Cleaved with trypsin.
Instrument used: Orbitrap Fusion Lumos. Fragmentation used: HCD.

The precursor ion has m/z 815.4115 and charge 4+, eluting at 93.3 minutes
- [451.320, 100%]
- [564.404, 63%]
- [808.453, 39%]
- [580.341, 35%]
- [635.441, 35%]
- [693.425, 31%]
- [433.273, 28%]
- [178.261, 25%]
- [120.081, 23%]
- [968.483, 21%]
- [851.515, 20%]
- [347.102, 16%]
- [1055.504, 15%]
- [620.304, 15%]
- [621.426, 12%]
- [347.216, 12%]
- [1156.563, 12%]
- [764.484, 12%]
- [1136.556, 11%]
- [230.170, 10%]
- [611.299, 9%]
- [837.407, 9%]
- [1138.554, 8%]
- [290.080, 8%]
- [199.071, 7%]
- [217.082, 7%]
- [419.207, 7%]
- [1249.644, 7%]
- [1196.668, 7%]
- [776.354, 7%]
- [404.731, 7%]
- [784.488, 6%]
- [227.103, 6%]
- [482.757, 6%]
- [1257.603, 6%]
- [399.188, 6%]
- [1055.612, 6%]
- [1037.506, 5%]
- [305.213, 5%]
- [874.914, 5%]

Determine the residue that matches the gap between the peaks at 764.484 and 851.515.
A residue mass of 87.032, that of serine (S), matches the observed gap of 87.031.

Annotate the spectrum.
y1 = 451.32, y2 = 564.40, y3 = 635.44, y4 = 764.48, y5 = 851.52, y7 = 1055.61, b1 = 433.27, b2 = 580.34, b3 = 693.43, b4 = 808.45, b5 = 968.48, b7 = 1156.56, b8 = 1257.60, b6-H2O = 1037.51, b7-H2O = 1138.55, int(SE-H2O) = 199.07, int(SE) = 217.08, int(C[Carbamidomethyl]E) = 290.08, int(C[Carbamidomethyl]EG) = 347.10, imm F = 120.08, tag ion = 305.21

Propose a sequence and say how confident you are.
1. [TMTpro]-QFLDC[Carbamidomethyl]STTQSDLTLC[Carbamidomethyl]EGFSEALK[TMTpro], 99%

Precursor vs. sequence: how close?
The theoretical value, m/z 815.4093, yields a relative error of +2.7 ppm.

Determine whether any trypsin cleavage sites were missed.
It has none.